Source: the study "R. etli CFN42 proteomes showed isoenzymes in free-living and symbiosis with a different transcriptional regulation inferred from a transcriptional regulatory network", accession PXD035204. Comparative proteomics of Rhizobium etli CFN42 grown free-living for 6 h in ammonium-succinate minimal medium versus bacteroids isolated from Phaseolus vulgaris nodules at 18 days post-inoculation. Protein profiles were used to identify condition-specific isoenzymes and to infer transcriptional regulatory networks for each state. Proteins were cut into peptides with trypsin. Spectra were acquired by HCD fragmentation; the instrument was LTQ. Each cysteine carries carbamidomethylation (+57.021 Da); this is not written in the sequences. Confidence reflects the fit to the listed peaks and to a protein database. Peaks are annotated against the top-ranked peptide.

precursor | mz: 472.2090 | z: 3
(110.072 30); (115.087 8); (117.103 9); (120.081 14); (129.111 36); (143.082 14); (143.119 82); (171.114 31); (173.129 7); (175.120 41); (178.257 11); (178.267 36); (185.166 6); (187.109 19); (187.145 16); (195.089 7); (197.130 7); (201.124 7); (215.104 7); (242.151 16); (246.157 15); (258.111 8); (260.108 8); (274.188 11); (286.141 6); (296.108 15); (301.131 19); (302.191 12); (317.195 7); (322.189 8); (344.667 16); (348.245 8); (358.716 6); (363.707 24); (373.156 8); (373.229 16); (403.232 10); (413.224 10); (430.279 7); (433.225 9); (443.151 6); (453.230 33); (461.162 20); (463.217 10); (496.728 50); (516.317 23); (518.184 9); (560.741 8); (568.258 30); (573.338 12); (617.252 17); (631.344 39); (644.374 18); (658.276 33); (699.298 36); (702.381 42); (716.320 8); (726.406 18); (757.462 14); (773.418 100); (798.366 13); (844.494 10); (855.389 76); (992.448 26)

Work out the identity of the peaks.
imm. H = 110.072 | imm. F = 120.081 | y1 = 175.120 | b2 = 260.108 | y2 = 322.189 | y3 = 453.230 | CYH internal = 461.162 | y8++ = 496.728 | CYHG internal = 518.184 | y4 = 568.258 | b5 = 617.252 | y10++ = 658.276 | y5 = 699.298 | b6 = 716.320 | y6 = 798.366 | y7 = 855.389 | y8 = 992.448

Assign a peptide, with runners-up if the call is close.
VCYHGVMDMFR (99%)

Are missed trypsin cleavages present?
No missed sites.

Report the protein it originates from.
Beta-D-galactosidase protein (lacZ2, Q2K3X6), residues 522 to 532.

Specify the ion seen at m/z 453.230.
Peak m/z 453.230 -> y3: the last 3 residues (MFR), charge 1+.

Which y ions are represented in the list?
y1, y2, y3, y4, y5, y6, y7, y8 and y10.